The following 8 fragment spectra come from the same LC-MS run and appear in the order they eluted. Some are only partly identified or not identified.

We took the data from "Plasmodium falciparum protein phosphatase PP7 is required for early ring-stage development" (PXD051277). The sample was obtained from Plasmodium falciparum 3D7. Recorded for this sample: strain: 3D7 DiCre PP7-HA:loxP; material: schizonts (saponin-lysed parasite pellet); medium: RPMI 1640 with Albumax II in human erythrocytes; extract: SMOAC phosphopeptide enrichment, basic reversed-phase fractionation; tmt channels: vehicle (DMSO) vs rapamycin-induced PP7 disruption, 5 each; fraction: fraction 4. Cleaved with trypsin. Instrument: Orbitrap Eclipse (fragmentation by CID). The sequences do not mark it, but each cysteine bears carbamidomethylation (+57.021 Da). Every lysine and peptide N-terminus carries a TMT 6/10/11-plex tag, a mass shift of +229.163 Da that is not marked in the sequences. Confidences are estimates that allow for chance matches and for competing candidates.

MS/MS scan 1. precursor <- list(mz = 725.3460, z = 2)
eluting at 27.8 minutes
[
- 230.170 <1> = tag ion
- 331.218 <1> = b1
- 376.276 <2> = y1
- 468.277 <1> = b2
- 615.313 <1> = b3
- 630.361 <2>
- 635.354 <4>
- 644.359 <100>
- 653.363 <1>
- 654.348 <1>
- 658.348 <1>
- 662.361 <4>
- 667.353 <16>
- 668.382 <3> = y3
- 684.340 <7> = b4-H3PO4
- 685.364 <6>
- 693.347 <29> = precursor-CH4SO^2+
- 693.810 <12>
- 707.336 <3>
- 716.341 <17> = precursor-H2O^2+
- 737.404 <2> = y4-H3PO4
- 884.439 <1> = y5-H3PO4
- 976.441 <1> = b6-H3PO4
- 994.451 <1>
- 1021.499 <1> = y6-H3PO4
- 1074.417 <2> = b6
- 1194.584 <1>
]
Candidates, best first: {"THM(+15.99)S(+79.97)YEK": "99%"}
Cleavages seen: 5 of 6; Protein: Bromodomain protein, putative (PF3D7_0110500, Q8I240); Protein positions: 1487-1493; Organism: Plasmodium falciparum

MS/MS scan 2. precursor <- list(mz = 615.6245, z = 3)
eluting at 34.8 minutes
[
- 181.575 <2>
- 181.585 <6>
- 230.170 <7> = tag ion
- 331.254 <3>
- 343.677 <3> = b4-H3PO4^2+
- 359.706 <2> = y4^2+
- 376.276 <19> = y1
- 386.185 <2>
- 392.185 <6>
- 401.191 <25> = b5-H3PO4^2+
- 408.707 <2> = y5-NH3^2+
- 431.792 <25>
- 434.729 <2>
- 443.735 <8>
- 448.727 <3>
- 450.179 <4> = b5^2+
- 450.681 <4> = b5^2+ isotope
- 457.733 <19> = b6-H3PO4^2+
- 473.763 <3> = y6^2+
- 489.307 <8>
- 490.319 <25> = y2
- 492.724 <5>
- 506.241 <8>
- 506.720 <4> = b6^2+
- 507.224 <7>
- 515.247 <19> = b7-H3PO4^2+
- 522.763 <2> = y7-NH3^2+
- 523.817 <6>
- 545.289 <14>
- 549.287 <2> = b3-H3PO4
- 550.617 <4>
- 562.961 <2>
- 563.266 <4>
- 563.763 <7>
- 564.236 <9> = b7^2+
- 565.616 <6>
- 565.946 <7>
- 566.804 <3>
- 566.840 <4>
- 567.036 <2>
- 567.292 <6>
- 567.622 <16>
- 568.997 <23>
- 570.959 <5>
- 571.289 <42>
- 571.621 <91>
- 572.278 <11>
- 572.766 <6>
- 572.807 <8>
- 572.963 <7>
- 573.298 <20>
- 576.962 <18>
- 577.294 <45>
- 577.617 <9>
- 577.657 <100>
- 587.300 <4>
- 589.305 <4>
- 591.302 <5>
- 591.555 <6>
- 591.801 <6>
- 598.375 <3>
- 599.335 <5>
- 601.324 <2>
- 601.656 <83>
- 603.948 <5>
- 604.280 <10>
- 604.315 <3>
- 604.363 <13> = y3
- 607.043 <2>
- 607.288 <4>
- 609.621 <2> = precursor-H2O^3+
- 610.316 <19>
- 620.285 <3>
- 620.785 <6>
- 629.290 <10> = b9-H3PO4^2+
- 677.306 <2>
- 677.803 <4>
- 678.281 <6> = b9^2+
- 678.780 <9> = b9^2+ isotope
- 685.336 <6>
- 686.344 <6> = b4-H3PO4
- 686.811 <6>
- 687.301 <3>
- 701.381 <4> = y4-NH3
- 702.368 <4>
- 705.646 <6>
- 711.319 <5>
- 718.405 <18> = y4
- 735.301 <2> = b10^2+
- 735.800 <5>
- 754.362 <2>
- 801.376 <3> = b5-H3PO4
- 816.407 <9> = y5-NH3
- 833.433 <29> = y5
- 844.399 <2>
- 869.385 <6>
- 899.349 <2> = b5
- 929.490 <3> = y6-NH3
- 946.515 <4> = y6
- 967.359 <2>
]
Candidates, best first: {"YSS(+79.97)HDIDNNNK": "60%", "YS(+79.97)SHDIDNNNK": "35%"}
The peaks do not settle the modification site.
Protein: Uncharacterized protein (PF3D7_0726400, C0H4P4); Protein positions: 3620-3630; Organism: Plasmodium falciparum

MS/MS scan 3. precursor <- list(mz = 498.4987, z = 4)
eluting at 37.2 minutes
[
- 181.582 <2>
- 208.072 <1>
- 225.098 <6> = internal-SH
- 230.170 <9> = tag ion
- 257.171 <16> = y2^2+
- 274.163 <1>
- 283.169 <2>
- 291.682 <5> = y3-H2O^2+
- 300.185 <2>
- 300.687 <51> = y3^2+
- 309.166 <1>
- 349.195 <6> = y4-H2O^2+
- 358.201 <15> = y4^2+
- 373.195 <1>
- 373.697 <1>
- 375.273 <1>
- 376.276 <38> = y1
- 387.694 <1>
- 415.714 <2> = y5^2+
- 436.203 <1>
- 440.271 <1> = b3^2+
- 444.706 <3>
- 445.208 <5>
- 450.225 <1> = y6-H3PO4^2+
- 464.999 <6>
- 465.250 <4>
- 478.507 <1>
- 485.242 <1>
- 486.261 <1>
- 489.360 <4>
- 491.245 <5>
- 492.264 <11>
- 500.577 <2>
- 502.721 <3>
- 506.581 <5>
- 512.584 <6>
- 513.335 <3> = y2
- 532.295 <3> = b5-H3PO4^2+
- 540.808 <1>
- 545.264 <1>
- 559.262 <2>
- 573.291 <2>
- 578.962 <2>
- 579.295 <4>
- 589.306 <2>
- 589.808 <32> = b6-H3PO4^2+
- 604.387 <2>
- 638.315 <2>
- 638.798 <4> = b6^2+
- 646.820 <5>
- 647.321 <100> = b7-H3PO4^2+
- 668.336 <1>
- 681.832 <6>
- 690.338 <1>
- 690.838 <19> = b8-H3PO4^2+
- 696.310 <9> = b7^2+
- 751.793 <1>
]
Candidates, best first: {"EKYDS(+79.97)DDSHK": "99%"}
Cleavages seen: 6 of 9; Protein: Basal complex protein BCP1 (PF3D7_1436200, Q8ILA2); Protein positions: 205-214; Organism: Plasmodium falciparum

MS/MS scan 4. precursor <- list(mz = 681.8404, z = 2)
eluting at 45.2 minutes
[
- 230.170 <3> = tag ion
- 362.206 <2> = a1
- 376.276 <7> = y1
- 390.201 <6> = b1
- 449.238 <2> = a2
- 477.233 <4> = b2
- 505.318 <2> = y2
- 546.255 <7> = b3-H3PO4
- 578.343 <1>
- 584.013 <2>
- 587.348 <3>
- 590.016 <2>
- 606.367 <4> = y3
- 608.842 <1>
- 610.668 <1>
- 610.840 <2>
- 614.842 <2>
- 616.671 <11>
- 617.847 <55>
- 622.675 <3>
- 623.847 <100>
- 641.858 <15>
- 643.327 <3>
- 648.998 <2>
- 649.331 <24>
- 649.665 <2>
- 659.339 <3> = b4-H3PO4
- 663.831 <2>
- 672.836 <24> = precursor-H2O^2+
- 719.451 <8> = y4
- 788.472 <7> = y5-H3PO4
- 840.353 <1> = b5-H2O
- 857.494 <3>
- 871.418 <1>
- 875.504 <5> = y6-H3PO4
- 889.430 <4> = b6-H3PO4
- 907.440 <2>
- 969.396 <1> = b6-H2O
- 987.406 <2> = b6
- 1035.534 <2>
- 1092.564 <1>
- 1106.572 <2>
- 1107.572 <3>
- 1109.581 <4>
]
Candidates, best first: {"CSS(+79.97)LTEK": "99%"}
Cleavages seen: 6 of 6; Protein: diphosphoinositol-pentakisphosphate 1-kinase (PF3D7_1430300, Q8ILG1); Protein positions: 1456-1462; Organism: Plasmodium falciparum

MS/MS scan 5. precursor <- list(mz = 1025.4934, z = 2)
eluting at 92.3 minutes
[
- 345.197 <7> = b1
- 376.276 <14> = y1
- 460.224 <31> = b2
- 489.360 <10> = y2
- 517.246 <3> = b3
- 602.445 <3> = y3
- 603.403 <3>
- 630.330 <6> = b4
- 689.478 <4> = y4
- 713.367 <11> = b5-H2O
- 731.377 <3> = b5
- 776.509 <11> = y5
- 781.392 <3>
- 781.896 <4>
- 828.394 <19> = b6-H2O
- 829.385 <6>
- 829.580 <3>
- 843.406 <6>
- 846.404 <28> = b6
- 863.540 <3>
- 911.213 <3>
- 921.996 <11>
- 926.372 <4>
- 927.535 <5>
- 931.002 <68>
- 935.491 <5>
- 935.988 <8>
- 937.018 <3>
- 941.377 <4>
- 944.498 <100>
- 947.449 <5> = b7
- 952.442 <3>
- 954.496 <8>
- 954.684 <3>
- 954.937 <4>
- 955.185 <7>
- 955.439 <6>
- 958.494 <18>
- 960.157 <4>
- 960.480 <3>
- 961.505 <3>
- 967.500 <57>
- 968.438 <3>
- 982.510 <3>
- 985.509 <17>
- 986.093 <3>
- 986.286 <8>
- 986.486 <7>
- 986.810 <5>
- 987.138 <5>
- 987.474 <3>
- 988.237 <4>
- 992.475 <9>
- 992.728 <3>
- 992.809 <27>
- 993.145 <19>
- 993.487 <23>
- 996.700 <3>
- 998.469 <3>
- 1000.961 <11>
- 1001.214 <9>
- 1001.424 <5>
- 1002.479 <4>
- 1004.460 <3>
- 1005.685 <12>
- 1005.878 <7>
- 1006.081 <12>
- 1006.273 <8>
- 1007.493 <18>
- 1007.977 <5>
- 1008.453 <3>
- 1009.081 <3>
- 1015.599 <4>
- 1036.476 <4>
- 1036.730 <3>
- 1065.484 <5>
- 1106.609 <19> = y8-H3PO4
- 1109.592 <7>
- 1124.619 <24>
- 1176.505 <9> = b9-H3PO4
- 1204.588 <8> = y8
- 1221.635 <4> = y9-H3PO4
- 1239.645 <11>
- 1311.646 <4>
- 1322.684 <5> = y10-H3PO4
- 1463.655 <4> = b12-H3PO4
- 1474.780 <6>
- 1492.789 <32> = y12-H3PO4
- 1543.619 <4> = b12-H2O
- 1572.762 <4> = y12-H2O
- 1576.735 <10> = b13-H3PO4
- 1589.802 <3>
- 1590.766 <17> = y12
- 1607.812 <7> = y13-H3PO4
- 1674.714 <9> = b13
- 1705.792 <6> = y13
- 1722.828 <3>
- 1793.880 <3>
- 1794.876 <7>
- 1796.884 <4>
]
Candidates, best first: {"DDGLTDTCS(+79.97)SSILK": "75%", "DDGLTDT(+79.97)CSSSILK": "20%"}
The peaks do not settle the modification site.
Protein: Transcription initiation factor IIE subunit alpha, putative (PF3D7_0717300, C0H4N3); Protein positions: 255-268; Organism: Plasmodium falciparum

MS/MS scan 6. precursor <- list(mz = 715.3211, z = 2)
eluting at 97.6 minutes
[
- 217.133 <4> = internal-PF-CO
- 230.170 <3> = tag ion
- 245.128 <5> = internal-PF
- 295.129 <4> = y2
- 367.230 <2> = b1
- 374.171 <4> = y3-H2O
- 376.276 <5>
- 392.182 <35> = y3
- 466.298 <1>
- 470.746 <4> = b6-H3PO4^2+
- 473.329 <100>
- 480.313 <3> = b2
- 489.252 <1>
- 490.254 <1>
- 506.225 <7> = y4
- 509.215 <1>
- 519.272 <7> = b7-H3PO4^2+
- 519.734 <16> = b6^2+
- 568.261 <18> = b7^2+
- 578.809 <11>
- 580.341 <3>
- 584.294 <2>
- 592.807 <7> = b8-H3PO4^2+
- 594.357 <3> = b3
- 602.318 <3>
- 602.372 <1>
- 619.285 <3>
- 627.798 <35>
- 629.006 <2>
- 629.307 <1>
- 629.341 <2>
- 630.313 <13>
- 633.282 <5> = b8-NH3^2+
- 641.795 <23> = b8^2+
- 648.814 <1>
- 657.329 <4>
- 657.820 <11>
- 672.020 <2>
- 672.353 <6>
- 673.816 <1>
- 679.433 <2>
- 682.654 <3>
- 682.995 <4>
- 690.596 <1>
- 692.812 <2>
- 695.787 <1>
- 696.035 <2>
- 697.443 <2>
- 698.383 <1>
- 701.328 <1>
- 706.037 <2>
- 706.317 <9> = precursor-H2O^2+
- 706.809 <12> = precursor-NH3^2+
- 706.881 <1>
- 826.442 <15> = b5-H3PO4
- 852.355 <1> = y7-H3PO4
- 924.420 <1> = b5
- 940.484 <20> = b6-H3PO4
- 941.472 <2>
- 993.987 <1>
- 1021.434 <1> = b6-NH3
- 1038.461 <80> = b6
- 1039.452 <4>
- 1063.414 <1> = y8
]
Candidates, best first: {"HLNS(+79.97)YNPFE": "99%"}
Cleavages seen: 7 of 8; Protein: mRNA-decapping enzyme 2, putative (PF3D7_1308900, Q8IEM5); Protein positions: 1165-1173; Organism: Plasmodium falciparum

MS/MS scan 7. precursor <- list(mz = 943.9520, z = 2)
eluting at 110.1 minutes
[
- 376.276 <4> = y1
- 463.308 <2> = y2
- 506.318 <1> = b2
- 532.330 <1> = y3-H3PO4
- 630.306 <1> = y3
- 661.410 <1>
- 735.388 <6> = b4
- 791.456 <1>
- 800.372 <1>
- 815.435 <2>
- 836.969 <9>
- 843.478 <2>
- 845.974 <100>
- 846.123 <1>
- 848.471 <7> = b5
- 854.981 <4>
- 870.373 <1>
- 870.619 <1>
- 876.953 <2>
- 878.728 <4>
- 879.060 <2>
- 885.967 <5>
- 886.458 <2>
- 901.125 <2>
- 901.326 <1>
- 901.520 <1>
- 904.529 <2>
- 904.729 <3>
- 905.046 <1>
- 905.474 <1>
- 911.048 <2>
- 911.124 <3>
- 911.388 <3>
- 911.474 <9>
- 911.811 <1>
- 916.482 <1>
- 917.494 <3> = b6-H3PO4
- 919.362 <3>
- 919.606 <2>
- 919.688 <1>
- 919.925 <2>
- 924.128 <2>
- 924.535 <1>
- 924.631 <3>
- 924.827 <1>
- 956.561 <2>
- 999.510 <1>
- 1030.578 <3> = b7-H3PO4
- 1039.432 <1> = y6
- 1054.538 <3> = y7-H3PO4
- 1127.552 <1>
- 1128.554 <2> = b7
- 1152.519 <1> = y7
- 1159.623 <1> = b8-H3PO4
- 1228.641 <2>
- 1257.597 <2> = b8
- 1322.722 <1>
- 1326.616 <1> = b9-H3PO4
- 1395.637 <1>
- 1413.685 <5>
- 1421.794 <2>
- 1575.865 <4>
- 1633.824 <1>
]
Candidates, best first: {"IYNDIS(+79.97)IES(+79.97)SK": "98%"}
Cleavages seen: 7 of 10; Protein: CCR4 domain-containing protein 1, putative (PF3D7_0519500, Q8I3R5); Protein positions: 1934-1944; Organism: Plasmodium falciparum

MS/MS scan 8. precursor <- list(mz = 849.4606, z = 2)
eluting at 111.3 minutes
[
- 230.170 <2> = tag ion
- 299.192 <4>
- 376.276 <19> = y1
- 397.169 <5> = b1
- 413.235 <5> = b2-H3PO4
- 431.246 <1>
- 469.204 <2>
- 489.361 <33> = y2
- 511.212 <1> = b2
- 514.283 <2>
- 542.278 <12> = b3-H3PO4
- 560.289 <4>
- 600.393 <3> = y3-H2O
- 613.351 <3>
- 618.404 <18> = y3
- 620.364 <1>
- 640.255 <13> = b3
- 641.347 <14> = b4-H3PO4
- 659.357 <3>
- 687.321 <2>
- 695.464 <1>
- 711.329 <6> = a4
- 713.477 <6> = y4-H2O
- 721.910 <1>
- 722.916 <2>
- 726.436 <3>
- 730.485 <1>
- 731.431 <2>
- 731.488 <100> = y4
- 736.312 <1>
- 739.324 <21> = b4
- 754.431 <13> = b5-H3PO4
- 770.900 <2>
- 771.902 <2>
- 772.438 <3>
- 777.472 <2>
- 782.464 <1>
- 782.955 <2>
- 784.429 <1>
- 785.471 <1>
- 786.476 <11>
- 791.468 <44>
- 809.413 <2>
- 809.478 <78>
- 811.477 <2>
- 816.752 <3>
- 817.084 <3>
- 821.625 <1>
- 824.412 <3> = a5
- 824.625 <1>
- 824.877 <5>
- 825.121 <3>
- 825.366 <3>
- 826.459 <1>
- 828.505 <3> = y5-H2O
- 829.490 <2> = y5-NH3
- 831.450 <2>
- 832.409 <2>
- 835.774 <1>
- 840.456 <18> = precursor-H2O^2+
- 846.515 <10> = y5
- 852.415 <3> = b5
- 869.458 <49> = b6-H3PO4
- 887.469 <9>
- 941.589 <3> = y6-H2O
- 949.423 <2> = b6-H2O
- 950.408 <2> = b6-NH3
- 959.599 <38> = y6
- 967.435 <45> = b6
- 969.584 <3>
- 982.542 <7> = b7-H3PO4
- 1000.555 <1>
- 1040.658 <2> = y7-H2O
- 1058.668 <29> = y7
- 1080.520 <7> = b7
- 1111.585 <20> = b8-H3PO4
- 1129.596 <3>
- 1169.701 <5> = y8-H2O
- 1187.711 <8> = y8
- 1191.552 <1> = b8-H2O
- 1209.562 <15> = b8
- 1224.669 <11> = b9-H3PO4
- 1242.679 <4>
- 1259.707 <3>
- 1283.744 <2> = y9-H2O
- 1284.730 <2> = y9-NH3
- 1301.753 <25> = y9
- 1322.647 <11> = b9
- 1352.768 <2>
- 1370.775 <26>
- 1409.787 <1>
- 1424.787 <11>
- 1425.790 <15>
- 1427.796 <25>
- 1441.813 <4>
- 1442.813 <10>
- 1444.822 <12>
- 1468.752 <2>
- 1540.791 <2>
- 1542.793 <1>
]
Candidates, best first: {"S(+79.97)NEVIDLELK": "99%"}
Cleavages seen: 9 of 9; Protein: Putative metal ion transporter ZIPCO (ZIPCO, Q8IJI1); Protein positions: 135-144; Organism: Plasmodium falciparum